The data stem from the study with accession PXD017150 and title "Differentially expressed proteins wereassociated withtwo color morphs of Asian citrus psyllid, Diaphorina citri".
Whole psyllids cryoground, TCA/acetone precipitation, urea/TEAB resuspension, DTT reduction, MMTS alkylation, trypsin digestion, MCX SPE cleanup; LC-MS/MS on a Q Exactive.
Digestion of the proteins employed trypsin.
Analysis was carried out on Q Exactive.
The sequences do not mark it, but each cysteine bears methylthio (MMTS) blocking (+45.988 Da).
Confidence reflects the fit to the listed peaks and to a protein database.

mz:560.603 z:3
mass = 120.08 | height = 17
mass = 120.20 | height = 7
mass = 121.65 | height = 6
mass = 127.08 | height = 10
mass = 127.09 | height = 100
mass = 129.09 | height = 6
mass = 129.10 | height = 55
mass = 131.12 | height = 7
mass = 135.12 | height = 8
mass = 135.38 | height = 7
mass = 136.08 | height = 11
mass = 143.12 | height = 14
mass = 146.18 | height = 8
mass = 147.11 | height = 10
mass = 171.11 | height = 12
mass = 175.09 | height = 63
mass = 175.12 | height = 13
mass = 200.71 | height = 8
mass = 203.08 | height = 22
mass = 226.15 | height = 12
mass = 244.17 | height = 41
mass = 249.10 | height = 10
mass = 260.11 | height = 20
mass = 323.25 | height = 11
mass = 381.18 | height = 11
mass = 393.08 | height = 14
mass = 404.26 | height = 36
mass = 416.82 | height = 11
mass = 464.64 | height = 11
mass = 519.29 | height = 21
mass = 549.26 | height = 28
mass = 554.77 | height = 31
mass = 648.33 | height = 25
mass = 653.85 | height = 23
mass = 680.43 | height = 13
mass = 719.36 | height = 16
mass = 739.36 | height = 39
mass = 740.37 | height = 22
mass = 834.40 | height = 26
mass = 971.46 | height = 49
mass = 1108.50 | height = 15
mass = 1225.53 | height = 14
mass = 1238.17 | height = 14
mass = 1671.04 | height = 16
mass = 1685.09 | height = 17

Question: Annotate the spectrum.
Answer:
mz,ion
175.09,a(2)
175.12,y(1)
203.08,b(2)
260.11,b(3)
549.26,y(5)
554.77,y(10)^2+
648.33,y(6)
719.36,y(7)
739.36,y(14)^2+
834.40,y(8)
971.46,y(9)
1108.50,y(10)

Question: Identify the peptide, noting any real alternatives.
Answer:
1) AMGIAQHHDAVSGTER, probability 0.99

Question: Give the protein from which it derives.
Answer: Lysosomal alpha-mannosidase-like (LOC103508309, A0A3Q0IR37), residues 347 to 362; number of other genes with the same peptide: 1.

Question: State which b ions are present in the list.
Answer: b2 and b3.

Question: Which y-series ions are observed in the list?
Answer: y1, y5, y6, y7, y8, y9, y10 and y14.

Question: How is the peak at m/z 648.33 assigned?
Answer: What appears at m/z 648.33 is y(6), namely the last 6 residues (VSGTER), charge 1+.